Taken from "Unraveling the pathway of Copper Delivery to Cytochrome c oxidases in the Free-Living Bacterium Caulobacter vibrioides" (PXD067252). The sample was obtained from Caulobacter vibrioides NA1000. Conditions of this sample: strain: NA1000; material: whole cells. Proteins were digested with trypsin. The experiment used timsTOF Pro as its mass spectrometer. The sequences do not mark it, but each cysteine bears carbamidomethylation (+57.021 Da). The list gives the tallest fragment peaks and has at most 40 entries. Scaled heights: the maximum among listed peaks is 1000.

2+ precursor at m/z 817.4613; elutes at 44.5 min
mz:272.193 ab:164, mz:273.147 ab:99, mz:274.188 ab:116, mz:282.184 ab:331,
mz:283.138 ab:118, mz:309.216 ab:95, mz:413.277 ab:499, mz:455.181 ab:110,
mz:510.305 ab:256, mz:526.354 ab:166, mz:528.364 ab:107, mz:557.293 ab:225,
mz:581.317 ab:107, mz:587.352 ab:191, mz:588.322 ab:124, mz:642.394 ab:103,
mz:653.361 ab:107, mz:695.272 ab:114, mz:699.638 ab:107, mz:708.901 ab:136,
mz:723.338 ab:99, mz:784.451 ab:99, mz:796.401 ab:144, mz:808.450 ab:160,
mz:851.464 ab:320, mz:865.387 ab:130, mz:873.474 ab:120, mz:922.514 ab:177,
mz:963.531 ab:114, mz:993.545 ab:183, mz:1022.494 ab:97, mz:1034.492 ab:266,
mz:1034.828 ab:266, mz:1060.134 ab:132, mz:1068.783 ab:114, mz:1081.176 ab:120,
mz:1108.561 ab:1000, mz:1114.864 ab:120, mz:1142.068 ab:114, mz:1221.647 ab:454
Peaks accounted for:
ion	m/z
a(3)	272.193
y(2)	274.188
b(3)-H2O	282.184
b(4)	413.277
b(5)	526.354
y(5)	587.352
y(13)-NH3++	708.901
parent-H2O++	808.450
y(7)	851.464
y(8)	922.514
y(9)	993.545
y(10)	1108.561
y(11)	1221.647
Match: ISVLIDAAYTELAVR (0.99)
Modified residues: none
Calculated monoisotopic mass: 1632.9087 Da
Precursor mass error: -0.4 ppm
Matched intensity: 52%
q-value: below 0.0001
Observed mass: 1632.908 Da
Residues whose order the peaks leave open: I1-L4, Y9-T10, E11-A13, V14-R15